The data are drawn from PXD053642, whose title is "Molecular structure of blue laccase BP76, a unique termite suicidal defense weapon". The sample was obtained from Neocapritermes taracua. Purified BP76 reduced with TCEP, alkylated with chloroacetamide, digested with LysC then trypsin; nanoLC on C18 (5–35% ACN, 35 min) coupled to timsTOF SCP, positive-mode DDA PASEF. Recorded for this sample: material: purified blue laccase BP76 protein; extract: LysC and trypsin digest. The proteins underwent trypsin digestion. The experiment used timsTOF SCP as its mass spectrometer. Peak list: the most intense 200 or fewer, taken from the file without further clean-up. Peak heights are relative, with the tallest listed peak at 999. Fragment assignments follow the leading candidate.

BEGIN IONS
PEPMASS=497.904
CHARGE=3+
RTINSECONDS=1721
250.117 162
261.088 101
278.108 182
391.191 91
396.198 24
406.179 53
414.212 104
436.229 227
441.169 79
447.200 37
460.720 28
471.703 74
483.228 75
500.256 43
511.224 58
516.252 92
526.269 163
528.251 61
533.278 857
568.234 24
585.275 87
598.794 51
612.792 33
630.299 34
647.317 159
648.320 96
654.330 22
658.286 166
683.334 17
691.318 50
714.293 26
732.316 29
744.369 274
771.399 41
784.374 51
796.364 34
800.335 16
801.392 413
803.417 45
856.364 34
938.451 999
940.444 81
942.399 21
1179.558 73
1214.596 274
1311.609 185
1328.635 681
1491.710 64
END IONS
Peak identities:
m/z 436.229: y3
m/z 533.278: y4
m/z 647.317: y5
m/z 744.369: y6
m/z 801.392: y7
m/z 938.451: y8
m/z 526.269: y9^2
m/z 1214.596: y10
m/z 1328.635: y11
m/z 278.108: b2
m/z 441.169: b3
m/z 691.318: b5
m/z 516.252: y4-17
m/z 630.299: y5-17
m/z 784.374: y7-17
m/z 1311.609: y11-17
m/z 261.088: b2-17
m/z 942.399: b8-17
m/z 471.703: b8-17^2
m/z 250.117: a2
m/z 391.191: internal-NYL
m/z 406.179: internal-HGPN
m/z 414.212: internal-YLH
m/z 528.251: internal-NYLH
m/z 648.320: y5 iso1
Peptide call: YNYLHGPNPFNR
Confidence in the match: high
Modified residues: none; Formula: C69H94N20O18; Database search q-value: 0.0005; Order not fixed by the main ion series: F10-R12